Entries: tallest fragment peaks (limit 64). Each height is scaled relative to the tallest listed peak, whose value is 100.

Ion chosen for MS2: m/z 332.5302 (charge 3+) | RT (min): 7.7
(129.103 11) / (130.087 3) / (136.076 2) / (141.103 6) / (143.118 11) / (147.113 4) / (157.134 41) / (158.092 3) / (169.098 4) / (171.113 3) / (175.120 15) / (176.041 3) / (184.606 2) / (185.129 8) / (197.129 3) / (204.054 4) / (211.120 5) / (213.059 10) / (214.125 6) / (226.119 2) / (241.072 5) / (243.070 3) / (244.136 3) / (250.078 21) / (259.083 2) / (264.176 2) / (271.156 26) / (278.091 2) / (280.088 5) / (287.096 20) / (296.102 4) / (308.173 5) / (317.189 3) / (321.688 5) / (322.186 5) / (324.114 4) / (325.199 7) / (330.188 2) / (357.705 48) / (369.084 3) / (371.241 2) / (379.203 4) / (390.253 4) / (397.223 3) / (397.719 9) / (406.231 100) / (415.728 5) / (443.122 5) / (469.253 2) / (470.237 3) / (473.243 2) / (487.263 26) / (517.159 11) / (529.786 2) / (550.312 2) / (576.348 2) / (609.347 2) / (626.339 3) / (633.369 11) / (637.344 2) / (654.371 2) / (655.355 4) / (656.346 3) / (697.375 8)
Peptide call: ALPARPGASR
Match confidence: 99%
Competing matches: n/a
PTMs: none
Error: +1.6 ppm
Bond coverage: 5 of 9
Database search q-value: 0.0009
Source protein: Zinc finger SWIM domain-containing protein 8 (Zswim8, Q3UHH1)
Protein positions: 511-520
Species: Mus musculus
Stretches of unproven order: A1-L2, P6-S9
Ion assignments: PA-CO internal 141.10, a2 157.13, y1-NH3 158.09, PA internal 169.10, y1 175.12, b2 185.13, PGA internal 226.12, y5++ 244.14, y8+++ 271.16, y6++ 322.19, PAR internal 325.20, y7++ 357.71, y8-H2O++ 397.22, y8-NH3++ 397.72, y8++ 406.23, y5-H2O 469.25, y5-NH3 470.24, y5 487.26, PARPGA internal 550.31, y6-NH3 626.34, y7-NH3 697.38

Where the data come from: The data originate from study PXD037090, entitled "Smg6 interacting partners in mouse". The sample comes from Mus musculus. Experimental condition: material: testis lysate; treatment: immunoprecipitation with anti-SMG7. Proteins were proteolysed with trypsin. The peptide ions were fragmented by HCD; the mass spectrometer was LTQ Orbitrap Elite.